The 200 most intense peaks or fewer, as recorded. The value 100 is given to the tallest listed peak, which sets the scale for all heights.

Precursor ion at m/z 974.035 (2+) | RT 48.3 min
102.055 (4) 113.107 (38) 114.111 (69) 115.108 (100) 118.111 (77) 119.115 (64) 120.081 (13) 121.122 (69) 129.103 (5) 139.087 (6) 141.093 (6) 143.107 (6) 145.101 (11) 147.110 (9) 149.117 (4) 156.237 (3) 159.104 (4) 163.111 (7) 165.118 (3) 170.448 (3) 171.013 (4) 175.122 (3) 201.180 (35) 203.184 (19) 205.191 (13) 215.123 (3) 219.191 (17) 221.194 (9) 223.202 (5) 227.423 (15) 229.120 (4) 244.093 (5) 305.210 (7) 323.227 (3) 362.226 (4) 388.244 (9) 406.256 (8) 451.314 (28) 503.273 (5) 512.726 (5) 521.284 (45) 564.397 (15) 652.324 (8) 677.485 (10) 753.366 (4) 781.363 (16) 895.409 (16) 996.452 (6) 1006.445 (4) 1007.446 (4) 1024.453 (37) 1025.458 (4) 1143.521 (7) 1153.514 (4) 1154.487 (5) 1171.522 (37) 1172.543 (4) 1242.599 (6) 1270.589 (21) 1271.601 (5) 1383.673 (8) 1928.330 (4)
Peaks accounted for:
y1 +K[+304.2054]: 451.314
y2 +I: 564.397
y3 +I: 677.485
b1 +[+304.2054]-T: 406.256
b2 +D: 521.284
b3 +M: 652.324
b4 +E: 781.363
b5 +N: 895.409
b6 +E: 1024.453
b7 +F: 1171.522
b8 +V: 1270.589
b9 +I: 1383.673
b2-H2O: 503.273
b6-H2O: 1006.445
b7-H2O: 1153.514
b7-NH3: 1154.487
a4: 753.366
a6: 996.452
a7: 1143.521
a8: 1242.599
EN internal: 244.093
immonium E: 102.055
whole tag: 305.210
reporter: 113.107
reporter: 114.111
reporter: 115.108
reporter: 118.111
reporter: 119.115
reporter: 121.122
b6-H2O iso1: 1007.446
b6 iso1: 1025.458
b8 iso1: 1271.601
Best candidate: [+304.2054]-TDMENEFVIIK[+304.2054], 99%
Calculated mass: 1946.0644 Da | Matched intensity: 76% | Backbone bonds with an ion: 10 of 10 | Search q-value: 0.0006 | Measured neutral mass: 1946.055 Da

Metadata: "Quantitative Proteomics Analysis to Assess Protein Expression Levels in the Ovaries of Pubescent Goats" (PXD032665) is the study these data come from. The sample comes from Capra hircus. The sample: strain: Anhui white goat; material: ovary; itraq mix: prepubertal and pubertal ovaries. Proteins were proteolysed with trypsin. MS used: Q Exactive HF.